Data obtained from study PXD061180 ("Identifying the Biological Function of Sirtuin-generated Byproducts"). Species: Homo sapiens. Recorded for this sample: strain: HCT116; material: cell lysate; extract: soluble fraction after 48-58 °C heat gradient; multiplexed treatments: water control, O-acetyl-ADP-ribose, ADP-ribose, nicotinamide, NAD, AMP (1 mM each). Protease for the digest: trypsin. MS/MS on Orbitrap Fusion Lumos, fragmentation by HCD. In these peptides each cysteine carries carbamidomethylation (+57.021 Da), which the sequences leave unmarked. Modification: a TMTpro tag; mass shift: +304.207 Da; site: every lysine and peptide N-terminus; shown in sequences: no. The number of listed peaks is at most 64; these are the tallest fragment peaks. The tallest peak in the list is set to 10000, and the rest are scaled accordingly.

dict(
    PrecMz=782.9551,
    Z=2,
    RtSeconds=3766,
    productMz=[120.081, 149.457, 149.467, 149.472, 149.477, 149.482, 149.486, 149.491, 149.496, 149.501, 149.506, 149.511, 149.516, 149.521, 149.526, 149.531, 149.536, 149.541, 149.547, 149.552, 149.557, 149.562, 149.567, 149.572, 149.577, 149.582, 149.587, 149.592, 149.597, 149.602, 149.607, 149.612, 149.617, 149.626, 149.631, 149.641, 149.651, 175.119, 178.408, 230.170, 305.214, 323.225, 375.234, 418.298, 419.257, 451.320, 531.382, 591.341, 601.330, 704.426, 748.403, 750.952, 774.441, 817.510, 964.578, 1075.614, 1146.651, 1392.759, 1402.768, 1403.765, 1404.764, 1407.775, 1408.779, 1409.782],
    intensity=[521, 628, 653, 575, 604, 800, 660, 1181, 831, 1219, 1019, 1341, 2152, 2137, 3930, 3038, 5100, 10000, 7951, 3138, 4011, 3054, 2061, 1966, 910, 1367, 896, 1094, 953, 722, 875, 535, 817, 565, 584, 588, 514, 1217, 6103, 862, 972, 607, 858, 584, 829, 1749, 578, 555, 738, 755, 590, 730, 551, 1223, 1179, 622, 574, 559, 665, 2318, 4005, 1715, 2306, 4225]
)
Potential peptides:
#1 NATLLFPESIR (0.90)
PTMs: only the fixed ones
Matched intensity: 10%
Source protein: TBC1 domain family member 9B (TBC1D9B, Q66K14)
Measured neutral mass: 1563.896 Da
Annotated peaks: imm. F (120.081); y1 (175.119); intact tag (305.214); y3 (375.234); b1 (419.257); b3 (591.341); y5 (601.330); b4 (704.426); y6 (748.403); parent-17^2+ (774.441); b5 (817.510); b6 (964.578); y9 (1075.614); y10 (1146.651)